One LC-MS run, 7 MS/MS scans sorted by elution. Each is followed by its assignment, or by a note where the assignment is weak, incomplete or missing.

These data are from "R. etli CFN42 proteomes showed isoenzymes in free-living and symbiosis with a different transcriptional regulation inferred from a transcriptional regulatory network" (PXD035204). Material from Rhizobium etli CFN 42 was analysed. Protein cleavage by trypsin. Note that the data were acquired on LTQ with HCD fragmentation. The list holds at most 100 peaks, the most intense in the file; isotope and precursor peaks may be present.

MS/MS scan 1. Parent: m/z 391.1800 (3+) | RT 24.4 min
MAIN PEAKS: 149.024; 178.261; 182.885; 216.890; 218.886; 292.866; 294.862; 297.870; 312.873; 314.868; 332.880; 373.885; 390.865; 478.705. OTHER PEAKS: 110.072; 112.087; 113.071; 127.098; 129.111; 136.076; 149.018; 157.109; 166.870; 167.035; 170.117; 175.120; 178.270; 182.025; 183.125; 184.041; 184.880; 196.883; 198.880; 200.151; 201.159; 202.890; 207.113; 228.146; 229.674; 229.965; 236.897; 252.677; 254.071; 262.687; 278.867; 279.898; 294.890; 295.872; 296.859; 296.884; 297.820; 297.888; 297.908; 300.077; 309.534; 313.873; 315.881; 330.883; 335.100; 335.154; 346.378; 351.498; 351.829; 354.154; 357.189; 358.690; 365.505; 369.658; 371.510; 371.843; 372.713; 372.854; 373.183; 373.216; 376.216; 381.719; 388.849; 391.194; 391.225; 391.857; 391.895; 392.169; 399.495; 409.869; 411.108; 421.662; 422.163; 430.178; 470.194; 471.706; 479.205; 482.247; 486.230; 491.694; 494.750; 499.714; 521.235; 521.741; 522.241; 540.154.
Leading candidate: no reliable match

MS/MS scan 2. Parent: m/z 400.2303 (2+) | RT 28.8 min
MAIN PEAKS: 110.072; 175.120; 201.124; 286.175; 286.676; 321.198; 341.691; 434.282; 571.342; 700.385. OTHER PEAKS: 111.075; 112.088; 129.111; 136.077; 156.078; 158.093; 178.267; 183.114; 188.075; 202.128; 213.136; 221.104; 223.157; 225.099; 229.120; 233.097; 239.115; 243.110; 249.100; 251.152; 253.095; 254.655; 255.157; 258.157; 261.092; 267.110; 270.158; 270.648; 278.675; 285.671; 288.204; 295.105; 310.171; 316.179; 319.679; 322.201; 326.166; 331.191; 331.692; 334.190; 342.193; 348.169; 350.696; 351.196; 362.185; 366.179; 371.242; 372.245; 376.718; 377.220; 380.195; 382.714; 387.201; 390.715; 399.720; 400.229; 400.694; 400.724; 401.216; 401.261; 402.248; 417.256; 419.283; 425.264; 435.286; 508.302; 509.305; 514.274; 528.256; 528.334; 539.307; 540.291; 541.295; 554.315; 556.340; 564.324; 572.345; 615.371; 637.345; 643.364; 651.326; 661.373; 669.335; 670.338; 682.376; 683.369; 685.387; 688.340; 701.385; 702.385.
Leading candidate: not identified

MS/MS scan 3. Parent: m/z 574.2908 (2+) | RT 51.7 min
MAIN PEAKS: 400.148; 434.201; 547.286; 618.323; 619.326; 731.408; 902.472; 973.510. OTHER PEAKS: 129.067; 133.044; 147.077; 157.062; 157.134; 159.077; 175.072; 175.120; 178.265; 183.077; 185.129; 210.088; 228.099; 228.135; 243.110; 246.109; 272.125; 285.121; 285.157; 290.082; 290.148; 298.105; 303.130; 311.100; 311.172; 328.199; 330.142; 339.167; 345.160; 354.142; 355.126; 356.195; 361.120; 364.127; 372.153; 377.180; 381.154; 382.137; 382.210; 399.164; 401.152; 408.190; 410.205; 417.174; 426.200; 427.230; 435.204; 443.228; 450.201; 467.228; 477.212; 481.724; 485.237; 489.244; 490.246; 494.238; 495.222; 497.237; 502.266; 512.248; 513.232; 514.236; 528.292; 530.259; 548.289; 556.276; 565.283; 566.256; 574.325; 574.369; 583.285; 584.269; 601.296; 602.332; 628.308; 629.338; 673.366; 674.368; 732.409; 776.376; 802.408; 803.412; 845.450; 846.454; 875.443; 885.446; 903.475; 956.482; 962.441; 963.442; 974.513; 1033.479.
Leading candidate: no confident match

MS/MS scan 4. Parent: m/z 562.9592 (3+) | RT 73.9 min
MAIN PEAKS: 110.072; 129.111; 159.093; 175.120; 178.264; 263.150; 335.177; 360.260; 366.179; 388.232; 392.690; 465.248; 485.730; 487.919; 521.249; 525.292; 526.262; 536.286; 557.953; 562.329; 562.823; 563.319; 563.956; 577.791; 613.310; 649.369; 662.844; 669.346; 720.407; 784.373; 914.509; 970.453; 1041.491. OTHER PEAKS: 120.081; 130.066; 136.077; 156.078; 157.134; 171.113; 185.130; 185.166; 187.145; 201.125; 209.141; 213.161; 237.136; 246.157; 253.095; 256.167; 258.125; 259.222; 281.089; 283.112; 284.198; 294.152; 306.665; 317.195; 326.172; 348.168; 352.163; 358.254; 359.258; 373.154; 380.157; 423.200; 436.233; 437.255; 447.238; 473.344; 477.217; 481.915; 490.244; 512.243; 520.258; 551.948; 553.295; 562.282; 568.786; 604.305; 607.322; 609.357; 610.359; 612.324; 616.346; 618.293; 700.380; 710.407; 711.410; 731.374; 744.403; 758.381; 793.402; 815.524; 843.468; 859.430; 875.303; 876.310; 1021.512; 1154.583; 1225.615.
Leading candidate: ARDFPIQTGGPVESGR (leaning, 65%) / something unlisted (doubtful, 35%)
Fragment ions:
| m/z | ion |
|---|---|
| 120.081 | imm. F |
| 175.120 | y1 |
| 294.152 | b5^2+ |
| 465.248 | b8^2+ |
| 485.730 | y10-17^2+ |
| 490.244 | b4 |
| 700.380 | b6 |
| 758.381 | y8 |
| 859.430 | y9 |
Likely interfering peptide: IDHVAIAWDGSHAAAR (3+, m/z 563.96): y2 246.157, y3 317.195, b3 366.179, y4 388.232, y5 525.292, b5 536.286, y6 612.324, b6 649.369, y7 669.346, b7 720.407, y8 784.373, y9 970.453, b9 1021.512, y10 1041.491, y11 1154.583, y12 1225.615

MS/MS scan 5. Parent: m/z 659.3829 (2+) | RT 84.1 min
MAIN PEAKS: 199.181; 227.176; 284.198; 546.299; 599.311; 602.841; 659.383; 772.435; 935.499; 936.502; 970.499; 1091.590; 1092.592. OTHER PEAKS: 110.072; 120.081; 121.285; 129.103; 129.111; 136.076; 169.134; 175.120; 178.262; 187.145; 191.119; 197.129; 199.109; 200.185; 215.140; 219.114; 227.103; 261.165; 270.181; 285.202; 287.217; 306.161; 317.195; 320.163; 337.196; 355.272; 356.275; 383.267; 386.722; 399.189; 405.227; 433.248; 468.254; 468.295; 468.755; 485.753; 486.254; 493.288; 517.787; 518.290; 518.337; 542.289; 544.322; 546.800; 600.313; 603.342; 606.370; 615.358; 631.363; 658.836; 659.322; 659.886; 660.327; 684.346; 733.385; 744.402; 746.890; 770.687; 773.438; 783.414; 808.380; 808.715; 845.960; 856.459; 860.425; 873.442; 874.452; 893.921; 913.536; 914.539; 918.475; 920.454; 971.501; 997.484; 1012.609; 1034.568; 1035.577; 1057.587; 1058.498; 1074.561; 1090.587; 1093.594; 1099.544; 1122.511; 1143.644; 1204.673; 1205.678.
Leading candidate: ILFIEASAALNR (doubtful, 35%) / something unlisted (leaning, 65%)
Fragment ions:
| m/z | ion |
|---|---|
| 120.081 | imm. F |
| 175.120 | y1 |
| 199.181 | a2 |
| 200.185 | a2 iso1 |
| 227.176 | b2 |
| 544.322 | y5 |
| 546.299 | y10^2+ |
| 546.800 | y10^2+ iso1 |
| 602.841 | y11^2+ |
| 603.342 | y11^2+ iso1 |
| 659.383 | parent^2+ |
| 659.886 | parent^2+ iso1 |
| 1074.561 | y10-17 |
| 1091.590 | y10 |
| 1092.592 | y10 iso1 |
| 1093.594 | y10 iso2 |
| 1143.644 | b11 |
| 1204.673 | y11 |
| 1205.678 | y11 iso1 |

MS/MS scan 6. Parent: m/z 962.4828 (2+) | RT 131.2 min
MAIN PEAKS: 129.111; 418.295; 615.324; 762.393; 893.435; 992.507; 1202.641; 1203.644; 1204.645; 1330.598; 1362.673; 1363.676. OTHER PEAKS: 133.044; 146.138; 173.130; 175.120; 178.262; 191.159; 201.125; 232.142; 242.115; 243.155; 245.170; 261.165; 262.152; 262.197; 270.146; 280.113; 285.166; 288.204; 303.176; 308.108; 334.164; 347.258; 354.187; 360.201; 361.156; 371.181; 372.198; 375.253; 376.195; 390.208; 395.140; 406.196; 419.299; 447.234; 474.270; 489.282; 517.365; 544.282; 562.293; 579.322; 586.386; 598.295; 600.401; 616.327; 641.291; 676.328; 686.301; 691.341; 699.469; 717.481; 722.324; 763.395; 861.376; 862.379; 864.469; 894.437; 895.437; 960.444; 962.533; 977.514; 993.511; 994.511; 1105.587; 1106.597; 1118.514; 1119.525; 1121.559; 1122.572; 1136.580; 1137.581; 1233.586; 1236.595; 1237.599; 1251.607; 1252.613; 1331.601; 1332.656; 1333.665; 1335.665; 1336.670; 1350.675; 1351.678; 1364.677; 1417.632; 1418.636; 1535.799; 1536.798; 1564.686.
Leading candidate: none found

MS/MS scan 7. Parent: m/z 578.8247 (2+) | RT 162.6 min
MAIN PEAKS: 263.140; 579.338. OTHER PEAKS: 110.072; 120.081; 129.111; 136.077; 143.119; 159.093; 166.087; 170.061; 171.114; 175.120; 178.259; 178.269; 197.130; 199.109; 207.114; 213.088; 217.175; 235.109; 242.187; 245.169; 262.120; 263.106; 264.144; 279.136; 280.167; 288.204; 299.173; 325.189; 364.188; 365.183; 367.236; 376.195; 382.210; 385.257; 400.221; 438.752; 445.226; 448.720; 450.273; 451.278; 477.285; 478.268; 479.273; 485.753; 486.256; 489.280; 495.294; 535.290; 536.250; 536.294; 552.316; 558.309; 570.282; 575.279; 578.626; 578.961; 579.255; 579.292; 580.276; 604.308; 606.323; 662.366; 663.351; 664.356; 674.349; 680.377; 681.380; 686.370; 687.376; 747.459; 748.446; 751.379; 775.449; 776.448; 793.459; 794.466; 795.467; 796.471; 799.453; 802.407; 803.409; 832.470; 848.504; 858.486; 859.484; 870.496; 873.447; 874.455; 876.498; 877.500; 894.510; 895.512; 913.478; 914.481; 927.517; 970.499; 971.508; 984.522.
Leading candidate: unknown